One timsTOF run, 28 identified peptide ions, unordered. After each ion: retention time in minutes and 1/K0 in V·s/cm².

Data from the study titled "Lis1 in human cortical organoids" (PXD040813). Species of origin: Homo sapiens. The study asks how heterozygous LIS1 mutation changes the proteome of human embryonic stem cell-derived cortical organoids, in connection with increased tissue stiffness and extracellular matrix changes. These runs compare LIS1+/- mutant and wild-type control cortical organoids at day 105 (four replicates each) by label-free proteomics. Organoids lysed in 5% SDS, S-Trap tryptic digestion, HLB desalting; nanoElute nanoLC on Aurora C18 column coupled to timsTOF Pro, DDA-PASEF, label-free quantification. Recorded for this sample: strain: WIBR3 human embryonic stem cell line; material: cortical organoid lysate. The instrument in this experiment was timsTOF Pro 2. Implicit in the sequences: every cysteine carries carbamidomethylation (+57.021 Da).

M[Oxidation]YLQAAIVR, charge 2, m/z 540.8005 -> 1/K0 0.836, RT 36.2 min
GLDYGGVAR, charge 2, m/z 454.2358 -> 1/K0 0.775, RT 22.8 min
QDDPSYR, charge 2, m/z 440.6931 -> 1/K0 0.774, RT 4.3 min
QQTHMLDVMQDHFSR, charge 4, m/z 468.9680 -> 1/K0 0.790, RT 41.6 min
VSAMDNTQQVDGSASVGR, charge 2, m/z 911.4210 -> 1/K0 1.040, RT 27.0 min
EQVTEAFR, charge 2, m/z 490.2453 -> 1/K0 0.808, RT 21.8 min
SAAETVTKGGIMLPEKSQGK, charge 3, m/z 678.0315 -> 1/K0 0.939, RT 28.2 min
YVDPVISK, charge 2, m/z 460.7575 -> 1/K0 0.765, RT 26.4 min
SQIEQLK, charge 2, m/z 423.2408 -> 1/K0 0.732, RT 12.2 min
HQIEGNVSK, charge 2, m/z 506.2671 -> 1/K0 0.816, RT 3.7 min
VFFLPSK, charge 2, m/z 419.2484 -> 1/K0 0.748, RT 49.0 min
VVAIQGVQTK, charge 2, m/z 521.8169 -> 1/K0 0.827, RT 22.8 min
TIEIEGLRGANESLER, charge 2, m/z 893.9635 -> 1/K0 1.095, RT 43.8 min
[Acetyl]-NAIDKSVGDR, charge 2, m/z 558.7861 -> 1/K0 0.842, RT 35.6 min
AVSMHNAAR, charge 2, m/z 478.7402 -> 1/K0 0.805, RT 3.8 min
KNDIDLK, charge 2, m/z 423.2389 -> 1/K0 0.748, RT 7.2 min
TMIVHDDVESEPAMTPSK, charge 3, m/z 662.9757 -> 1/K0 0.828, RT 36.1 min
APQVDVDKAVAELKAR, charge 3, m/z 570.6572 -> 1/K0 0.811, RT 44.2 min
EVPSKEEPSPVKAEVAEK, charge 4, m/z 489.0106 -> 1/K0 0.816, RT 19.5 min
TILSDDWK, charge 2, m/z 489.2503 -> 1/K0 0.790, RT 39.6 min
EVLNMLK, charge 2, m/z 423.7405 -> 1/K0 0.745, RT 37.7 min
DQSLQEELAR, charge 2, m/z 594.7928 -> 1/K0 0.864, RT 32.6 min
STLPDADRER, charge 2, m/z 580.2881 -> 1/K0 0.869, RT 9.4 min
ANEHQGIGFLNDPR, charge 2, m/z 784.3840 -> 1/K0 1.003, RT 34.0 min
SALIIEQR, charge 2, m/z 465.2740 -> 1/K0 0.790, RT 26.3 min
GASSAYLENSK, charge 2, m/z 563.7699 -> 1/K0 0.842, RT 11.8 min
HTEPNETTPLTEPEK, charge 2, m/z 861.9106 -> 1/K0 1.011, RT 19.8 min
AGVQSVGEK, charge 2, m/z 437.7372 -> 1/K0 0.749, RT 6.2 min